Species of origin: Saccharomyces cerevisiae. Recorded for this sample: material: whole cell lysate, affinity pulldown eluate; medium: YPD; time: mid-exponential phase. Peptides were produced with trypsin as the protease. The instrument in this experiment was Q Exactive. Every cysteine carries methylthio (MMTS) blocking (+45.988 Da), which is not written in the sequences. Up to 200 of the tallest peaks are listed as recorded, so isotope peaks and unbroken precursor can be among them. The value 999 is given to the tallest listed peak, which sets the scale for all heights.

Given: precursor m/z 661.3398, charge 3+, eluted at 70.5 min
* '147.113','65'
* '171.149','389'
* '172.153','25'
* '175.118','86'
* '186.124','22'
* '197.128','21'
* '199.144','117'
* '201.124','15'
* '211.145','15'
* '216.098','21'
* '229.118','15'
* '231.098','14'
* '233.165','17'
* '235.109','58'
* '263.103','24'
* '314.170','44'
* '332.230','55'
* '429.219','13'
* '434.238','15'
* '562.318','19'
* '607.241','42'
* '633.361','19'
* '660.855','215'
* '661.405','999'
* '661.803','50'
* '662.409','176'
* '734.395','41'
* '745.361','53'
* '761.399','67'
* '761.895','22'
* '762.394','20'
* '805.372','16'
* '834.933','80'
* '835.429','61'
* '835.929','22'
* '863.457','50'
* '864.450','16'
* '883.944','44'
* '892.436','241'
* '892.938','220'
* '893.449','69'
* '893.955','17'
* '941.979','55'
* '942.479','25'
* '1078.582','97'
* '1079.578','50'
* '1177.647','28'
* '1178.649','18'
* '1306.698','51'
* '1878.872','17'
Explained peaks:
| m/z | ion |
|---|---|
| 147.113 | y1 |
| 171.149 | a2 |
| 172.153 | a2 13C |
| 186.124 | GK internal |
| 199.144 | b2 |
| 201.124 | EV-CO internal |
| 216.098 | SQ internal |
| 229.118 | EV internal |
| 231.098 | ET internal |
| 235.109 | FS internal |
| 263.103 | DF internal |
| 314.170 | b3 |
| 332.230 | y3 |
| 562.318 | y5 |
| 633.361 | y6 |
| 734.395 | y7 |
| 761.399 | y14^2 |
| 761.895 | y14^2 13C |
| 762.394 | y14^2 13C2 |
| 805.372 | b7 |
| 834.933 | y15^2 |
| 835.429 | y15^2 13C |
| 835.929 | y15^2 13C2 |
| 863.457 | y8 |
| 883.944 | y16-NH3^2 |
| 892.436 | y16^2 |
| 892.938 | y16^2 13C |
| 941.979 | y17^2 |
| 942.479 | y17^2 13C |
| 1078.582 | y10 |
| 1079.578 | y10 13C |
| 1177.647 | y11 |
| 1178.649 | y11 13C |
| 1306.698 | y12 |
Peptide call: VVDFSQEVSKETATEGKK (99%)
Precursor error: -1.4 ppm; Taxon: Saccharomyces cerevisiae; Measured neutral mass: 1980.998 Da